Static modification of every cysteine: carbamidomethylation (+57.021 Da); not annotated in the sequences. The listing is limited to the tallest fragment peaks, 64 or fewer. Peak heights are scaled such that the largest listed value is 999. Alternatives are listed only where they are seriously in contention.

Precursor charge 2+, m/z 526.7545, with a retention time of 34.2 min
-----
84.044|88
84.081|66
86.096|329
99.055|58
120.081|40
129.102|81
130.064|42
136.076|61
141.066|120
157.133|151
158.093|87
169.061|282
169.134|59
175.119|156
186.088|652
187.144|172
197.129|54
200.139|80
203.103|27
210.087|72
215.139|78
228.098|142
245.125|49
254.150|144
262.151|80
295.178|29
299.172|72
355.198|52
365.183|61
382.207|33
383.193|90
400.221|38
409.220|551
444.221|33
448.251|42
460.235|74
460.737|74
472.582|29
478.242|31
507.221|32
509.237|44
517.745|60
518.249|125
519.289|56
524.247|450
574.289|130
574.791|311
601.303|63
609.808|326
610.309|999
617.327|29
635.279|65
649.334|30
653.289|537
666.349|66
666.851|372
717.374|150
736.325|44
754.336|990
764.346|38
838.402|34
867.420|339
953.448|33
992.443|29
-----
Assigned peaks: y1 175.119; y2 262.151; y3 409.220; y4 524.247; y5 653.289; y6 754.336; y7 867.420; b2 186.088; b3 299.172; b4 400.221; y2-NH3 245.125; y4-NH3 507.221; y5-H2O 635.279; y6-H2O 736.325; b2-NH3 169.061; b4-H2O 382.207; b4-NH3 383.193; a2 158.093; precursor-H2O++ 517.745; int. IT-CO 187.144; int. IT-H2O 197.129; int. IT 215.139; E-H2O immonium 84.044; L/I immonium 86.096; F immonium 120.081
Hits:
1. ANITEN(deam)FSR (99%)
Formula: C44H69N13O17; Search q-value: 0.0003; Measured neutral mass: 1051.494 Da

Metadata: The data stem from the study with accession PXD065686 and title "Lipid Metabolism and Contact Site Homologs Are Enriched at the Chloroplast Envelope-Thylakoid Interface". The sample was sourced from Lathyrus oleraceus. The sample: material: chloroplast membrane fraction; extract: sucrose gradient membrane fraction, in-gel tryptic digest. Enzymatic digestion was performed using trypsin. The instrument in this experiment was Orbitrap Eclipse.